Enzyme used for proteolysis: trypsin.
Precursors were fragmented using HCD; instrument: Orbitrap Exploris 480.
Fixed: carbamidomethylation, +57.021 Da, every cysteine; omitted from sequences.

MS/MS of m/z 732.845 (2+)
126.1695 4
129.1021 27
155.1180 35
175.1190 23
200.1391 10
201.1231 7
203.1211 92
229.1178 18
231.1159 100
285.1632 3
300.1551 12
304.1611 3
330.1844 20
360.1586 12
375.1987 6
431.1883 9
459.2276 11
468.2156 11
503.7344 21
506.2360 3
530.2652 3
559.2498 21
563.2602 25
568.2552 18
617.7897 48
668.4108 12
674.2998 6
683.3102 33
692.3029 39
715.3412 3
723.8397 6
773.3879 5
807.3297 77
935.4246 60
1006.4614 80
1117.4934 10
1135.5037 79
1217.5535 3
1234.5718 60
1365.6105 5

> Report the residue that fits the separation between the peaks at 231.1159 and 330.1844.
Peak-to-peak difference 99.0685; matches valine (V), residue mass 99.0684.

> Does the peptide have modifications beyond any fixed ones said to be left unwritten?
None.

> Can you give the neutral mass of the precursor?
1463.675 Da [(m/z − 1.00728) × 2].

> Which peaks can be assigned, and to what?
- 175.1190: y1 +R
- 304.1611: y2 +E
- 1006.4614: y7
- 503.7344: y7²⁺
- 1135.5037: y8 +E
- 568.2552: y8²⁺
- 1234.5718: y9 +V
- 617.7897: y9²⁺
- 1365.6105: y10 +M
- 683.3102: y10²⁺
- 231.1159: b2 +VM
- 330.1844: b3 +V
- 459.2276: b4 +E
- 1117.4934: y8-H2O
- 559.2498: y8-H2O²⁺
- 1217.5535: y9-NH3
- 674.2998: y10-H2O²⁺
- 203.1211: a2
- 723.8397: p-H2O²⁺

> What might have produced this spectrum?
VMVEDLCKWER
Confidence: very likely, 90%

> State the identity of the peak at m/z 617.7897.
The peak at m/z 617.7897 belongs to y9²⁺, i.e. the last 9 residues (VEDLCKWER), charge 2+.

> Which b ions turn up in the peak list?
b2, b3 and b4.